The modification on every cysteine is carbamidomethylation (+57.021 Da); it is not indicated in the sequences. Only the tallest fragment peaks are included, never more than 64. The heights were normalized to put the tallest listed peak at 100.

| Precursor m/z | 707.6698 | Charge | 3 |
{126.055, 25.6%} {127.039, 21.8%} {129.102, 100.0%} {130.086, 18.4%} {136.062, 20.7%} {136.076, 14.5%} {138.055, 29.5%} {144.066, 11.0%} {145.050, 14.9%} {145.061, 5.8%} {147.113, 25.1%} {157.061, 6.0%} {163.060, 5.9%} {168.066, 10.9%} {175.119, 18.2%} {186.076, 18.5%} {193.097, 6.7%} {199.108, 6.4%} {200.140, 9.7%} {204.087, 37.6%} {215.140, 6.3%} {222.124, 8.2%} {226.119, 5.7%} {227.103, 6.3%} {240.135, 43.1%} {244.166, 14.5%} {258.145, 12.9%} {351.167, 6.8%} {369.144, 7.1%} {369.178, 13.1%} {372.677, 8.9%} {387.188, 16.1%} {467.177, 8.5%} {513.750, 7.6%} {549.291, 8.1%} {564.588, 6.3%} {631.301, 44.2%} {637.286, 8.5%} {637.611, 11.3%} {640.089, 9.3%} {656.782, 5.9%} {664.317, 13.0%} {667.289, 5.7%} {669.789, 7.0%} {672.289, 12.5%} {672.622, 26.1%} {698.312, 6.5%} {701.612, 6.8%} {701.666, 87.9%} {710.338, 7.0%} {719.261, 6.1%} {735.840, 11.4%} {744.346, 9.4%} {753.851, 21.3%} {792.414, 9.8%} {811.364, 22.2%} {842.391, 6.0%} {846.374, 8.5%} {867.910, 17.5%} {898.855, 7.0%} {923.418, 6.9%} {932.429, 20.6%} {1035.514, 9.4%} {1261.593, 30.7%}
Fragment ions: y1 +K at 147.113 | y5 at 549.291 | y6 +D at 664.317 | y7 +K at 792.414 | y11 at 1261.593 | y11++ at 631.301 | y13++ +GT at 710.338 | y14++ +S at 753.851 | y15++ +D at 811.364 | y16++ +L at 867.910 | y17++ +E at 932.429 | b2 +EK at 258.145 | b3 +E at 387.188 | b17++ at 923.418 | y1-H2O at 129.102 | y1-NH3 at 130.086 | b2-H2O at 240.135 | b3-H2O at 369.178 | b8-H2O at 842.391 | b12-NH3++ at 656.782 | parent-H2O+++ at 701.666 | internal-SG at 145.061 | internal-TP at 199.108 | internal-PE at 227.103
Likeliest peptide: EKELDSGTPENEKDATTEK - 99%
Mods: none
Chemical formula: C86H141N23O39
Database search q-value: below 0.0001
Source protein: Uncharacterized protein (A0A8R2QW25)
Species: Bombyx mori
Precursor neutral mass: 2119.988 Da

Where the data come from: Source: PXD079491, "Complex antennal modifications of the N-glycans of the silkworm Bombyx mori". Taxonomy: Bombyx mori. Recorded for this sample: extract: HILIC glycopeptide enrichment, trypsin in-solution digest. The enzyme used for digestion was trypsin. MS instrument: Q Exactive HF | fragmentation: HCD.